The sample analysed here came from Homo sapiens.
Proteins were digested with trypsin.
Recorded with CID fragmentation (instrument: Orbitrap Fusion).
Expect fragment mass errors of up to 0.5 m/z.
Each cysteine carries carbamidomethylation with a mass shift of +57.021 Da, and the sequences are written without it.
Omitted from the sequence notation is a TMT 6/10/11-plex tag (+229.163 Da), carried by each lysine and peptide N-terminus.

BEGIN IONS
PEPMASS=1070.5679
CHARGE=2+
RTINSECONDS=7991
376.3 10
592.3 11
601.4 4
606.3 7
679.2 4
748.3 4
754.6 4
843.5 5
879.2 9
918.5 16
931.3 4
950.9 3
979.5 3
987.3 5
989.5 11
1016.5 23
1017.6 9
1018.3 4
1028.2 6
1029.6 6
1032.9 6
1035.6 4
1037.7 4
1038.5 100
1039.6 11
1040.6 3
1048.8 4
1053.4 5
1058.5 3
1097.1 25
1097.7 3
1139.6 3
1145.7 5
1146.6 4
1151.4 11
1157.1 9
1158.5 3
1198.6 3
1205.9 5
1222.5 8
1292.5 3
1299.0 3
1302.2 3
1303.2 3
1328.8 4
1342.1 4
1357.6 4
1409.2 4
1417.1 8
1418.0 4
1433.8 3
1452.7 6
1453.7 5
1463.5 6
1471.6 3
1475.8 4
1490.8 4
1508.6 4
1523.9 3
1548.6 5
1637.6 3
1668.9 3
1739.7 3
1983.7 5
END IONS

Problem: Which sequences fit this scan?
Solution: GNSIFGLAPM(ox)LSDTDK [99%]

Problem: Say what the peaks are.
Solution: b(7) 918.5, y(3) 592.3, y(8) 1151.4, b(8) 989.5, y(1) 376.3, y(9) 1222.5, b(13) 1548.6, b(11)-18 1328.8, b(5) 748.3, b(4) 601.4, b(12) 1433.8

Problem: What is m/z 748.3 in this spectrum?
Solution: The ion at m/z 748.3 is b(5), corresponding to the first 5 residues (GNSIF), charge 1+.

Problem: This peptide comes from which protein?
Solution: Alkaline phosphatase, tissue-nonspecific isozyme (ALPL, P05186), residues 392 to 407.

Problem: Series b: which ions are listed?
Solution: b4, b5, b7, b8, b12 and b13.

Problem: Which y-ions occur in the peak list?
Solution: y1, y3, y8 and y9.